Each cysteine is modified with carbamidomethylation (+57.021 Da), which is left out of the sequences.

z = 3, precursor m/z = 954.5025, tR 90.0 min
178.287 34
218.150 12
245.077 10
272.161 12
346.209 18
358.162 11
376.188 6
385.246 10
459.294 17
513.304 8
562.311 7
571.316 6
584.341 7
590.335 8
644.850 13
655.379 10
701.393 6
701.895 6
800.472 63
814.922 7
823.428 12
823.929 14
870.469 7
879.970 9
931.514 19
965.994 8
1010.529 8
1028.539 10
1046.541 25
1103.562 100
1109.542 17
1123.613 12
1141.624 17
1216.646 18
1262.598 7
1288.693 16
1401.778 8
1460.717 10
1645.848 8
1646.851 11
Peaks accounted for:
- y_2, 218.15
- internal DE, 245.08
- b_3, 272.16
- y_3, 346.21
- internal LDE, 358.16
- internal FLD, 376.19
- b_4, 385.25
- y_4, 459.29
- b_5, 513.30
- b_6, 584.34
- y_5, 590.34
- b_7, 655.38
- y_7, 800.47
- b_9, 870.47
- y_8, 931.51
- b_11-H2O, 1010.53
- b_11, 1028.54
- y_9, 1046.54
- y_10, 1103.56
- b_12-H2O, 1123.61
- b_12, 1141.62
- y_11, 1216.65
- b_13, 1288.69
- b_14, 1401.78
- y_13, 1460.72
- b_16, 1645.85
- b_16 iso1, 1646.85
Peptide: TGLIQAANTGTLFLDEIGDMPLMLQAK [99%]
Modified residues: none; Elemental formula: C126H209N31O40S2; Error: +5.0 ppm; Matched intensity: 76%; Bond coverage: 19 of 26; Measured neutral mass: 2860.486 Da; Residues whose order the peaks leave open: T1-L3, N8-T9, G10-T11, D15-E16, P21-L22, A26-K27

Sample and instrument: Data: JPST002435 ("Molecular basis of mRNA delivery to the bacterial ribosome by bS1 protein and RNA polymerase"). Species: Escherichia coli. Recorded for this sample: fraction: peptide SEC fraction 6. The proteins had been digested by trypsin. For these measurements the instrument was Orbitrap Fusion Lumos and fragmentation was done by HCD.